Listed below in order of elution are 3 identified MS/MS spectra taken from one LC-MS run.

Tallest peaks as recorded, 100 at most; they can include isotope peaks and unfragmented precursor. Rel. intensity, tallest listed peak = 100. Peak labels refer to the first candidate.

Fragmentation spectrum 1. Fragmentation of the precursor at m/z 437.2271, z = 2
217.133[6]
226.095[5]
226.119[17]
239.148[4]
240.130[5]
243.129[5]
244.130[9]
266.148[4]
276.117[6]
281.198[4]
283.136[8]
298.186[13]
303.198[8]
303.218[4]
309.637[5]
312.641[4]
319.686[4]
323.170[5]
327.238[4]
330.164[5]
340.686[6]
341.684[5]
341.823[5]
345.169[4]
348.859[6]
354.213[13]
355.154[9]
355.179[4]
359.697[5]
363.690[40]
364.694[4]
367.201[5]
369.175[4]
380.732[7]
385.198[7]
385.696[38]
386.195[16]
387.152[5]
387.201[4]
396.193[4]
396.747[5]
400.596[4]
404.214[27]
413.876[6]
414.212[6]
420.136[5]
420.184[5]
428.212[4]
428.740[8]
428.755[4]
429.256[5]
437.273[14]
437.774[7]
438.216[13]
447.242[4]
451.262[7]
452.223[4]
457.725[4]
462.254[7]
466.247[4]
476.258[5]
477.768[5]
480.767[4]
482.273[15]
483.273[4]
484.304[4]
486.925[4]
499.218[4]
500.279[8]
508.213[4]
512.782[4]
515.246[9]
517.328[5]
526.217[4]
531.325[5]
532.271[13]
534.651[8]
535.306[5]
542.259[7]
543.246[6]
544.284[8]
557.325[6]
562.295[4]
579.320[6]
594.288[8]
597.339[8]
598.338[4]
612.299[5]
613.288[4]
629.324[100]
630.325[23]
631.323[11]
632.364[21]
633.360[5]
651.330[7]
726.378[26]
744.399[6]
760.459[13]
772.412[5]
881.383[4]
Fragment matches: a2 at 217.133; y2 at 276.117; int(PPQ) at 323.170; int(PQK) at 354.213; y6-NH3 2+ at 355.179; y6 2+ at 363.690; y3 at 404.214; int(PPQK) at 451.262; b4-H2O at 452.223; int(PQKQ) at 482.273; int(PQKQ) isotope at 483.273; y4-NH3 at 515.246; y4 at 532.271; int(PPQKQ) at 579.320; y5-NH3 at 612.299; y5 at 629.324; y5 isotope at 630.325; y5 2nd isotope at 631.323; y6 at 726.378
ID: FPPQKQE
Probability: 0.99
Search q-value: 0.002

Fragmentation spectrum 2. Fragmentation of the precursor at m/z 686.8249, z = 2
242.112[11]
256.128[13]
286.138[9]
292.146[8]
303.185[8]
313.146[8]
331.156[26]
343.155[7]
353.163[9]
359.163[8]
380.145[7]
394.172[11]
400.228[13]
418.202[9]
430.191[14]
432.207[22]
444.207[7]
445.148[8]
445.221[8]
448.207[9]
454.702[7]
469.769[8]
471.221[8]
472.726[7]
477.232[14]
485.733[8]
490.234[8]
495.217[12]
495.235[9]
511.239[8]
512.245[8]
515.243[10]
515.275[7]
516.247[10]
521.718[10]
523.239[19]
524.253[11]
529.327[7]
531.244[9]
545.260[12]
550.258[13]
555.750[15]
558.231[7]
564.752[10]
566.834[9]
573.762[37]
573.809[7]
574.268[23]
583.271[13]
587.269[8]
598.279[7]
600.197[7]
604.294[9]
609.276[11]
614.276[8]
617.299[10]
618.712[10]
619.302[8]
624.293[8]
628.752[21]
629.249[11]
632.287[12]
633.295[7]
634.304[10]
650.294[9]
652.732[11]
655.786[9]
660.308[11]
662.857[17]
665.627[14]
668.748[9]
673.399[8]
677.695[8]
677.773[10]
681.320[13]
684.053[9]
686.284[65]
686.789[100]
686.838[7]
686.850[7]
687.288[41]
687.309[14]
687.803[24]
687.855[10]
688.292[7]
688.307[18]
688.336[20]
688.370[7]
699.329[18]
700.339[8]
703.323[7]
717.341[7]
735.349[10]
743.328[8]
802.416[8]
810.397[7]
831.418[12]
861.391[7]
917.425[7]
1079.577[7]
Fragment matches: b3-H2O at 242.112; y3 at 292.146; b4-H2O at 313.146; b4 at 331.156; b5 at 432.207; b6-H2O at 515.243; b7 at 634.304; b8-H2O at 717.341; b8 at 735.349; b10-H2O at 861.391
ID: TSAATTTTGSTTTTA
Probability: 0.90
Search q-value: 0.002
Protein: P24 oleosin-like (LOC101492171, A0A1S2XSP2)
Position in protein: 187-201

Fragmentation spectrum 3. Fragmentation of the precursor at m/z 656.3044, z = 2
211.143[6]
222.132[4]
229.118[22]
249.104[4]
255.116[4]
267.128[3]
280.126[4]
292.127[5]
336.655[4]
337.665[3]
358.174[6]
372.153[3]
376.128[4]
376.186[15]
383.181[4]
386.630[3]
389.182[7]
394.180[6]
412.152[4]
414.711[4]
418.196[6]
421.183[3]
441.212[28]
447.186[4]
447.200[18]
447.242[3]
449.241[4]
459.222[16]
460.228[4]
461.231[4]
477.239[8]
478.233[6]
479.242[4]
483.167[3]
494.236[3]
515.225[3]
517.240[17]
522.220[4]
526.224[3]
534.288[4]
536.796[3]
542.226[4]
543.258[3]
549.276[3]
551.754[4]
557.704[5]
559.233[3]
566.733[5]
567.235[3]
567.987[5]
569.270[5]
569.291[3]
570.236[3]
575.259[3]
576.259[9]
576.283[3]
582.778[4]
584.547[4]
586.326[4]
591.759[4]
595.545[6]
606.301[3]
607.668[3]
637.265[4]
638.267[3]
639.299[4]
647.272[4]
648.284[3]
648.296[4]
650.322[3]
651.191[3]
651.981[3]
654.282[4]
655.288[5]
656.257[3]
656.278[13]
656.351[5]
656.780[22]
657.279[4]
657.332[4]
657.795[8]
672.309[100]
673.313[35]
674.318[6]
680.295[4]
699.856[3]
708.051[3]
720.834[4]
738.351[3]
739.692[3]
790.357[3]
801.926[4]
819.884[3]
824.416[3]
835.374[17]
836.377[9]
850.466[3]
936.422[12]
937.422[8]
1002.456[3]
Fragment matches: b2 at 229.118; y5 2+ at 336.655; b3-H2O at 358.174; b3 at 376.186; int(YPQ) at 389.182; y6 2+ at 418.196; y3 at 447.200; a4 at 449.241; b4-H2O at 459.222; b4-H2O isotope at 460.228; b4 at 477.239; int(PQYQ) at 517.240; y4 at 575.259; y9-H2O 2+ at 582.778; y5 at 672.309; y5 isotope at 673.313; y5 2nd isotope at 674.318; y6 at 835.374; y6 isotope at 836.377; y7 at 936.422; y7 isotope at 937.422
ID: EVFTYPQYQH
Probability: 0.99
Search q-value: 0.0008
Protein: P24 oleosin (LOC101509783, A0A1S2XJM3)
Position in protein: 30-39

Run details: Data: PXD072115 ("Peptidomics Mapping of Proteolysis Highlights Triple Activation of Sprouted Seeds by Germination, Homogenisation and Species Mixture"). The study examines how germination, homogenisation of sprouts and co-incubation of homogenates from different species enhance proteolysis of seed proteins. Peptides released from chickpea, lentil, mung bean and broccoli were profiled in soaked seeds, sprouted seeds, and homogenised sprouts incubated alone or mixed with other species. Endogenous peptides loaded on EvoTips; EvoSep One 30 samples-per-day method on a C18 Endurance column (15 cm), 44 min gradient; timsTOF Pro positive mode with TIMS and PASEF data-dependent acquisition, m/z 100-1700. Mass spectrometer used: timsTOF Pro.